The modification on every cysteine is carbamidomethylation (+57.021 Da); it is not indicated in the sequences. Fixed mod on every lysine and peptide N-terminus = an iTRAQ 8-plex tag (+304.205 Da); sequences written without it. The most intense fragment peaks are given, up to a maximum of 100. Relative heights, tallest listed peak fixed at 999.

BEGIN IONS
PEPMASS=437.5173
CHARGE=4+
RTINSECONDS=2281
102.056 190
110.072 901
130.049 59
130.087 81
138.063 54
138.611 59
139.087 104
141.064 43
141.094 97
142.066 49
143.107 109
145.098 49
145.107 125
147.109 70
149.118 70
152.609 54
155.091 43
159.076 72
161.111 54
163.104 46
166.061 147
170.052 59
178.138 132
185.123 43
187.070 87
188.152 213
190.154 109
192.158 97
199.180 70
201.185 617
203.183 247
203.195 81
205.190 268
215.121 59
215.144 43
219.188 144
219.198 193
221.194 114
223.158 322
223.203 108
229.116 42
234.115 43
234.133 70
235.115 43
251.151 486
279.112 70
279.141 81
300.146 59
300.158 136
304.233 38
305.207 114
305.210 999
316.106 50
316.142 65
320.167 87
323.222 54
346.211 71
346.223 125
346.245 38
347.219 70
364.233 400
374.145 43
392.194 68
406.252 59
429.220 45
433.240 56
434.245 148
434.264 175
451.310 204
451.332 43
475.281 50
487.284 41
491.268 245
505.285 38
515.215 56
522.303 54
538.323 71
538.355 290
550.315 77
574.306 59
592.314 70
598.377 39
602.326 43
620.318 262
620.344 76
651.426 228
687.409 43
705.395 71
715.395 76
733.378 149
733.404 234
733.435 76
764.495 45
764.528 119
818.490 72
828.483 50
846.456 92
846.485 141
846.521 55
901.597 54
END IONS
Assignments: y(1) +K 451.310, y(2) +S 538.355, y(3) +I 651.426, y(4) +L 764.528, b(2) +EG 491.268, b(3) +E 620.318, b(4) +I 733.404, b(5) +I 846.485, b(4)-H2O 715.395, b(5)-H2O 828.483, a(3) 592.314, a(5) 818.490, int. IIH 364.233, E immonium 102.056, H immonium 110.072, tag ion 305.210
Likeliest peptide: EGEIIHLISK
Confidence: 99%
Mods: only the fixed ones
Molecular formula: C65[13C]14H135N19[15N]2O22
Explained intensity: 36%
Organism: Felis catus
Neutral mass: 1746.040 Da

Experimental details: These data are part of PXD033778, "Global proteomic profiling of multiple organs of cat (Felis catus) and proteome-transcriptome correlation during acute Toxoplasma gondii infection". The sample was sourced from Felis catus. Sample details: time: 7 days post-infection. Proteolysis: trypsin. What were the spectra measured on? TripleTOF 5600.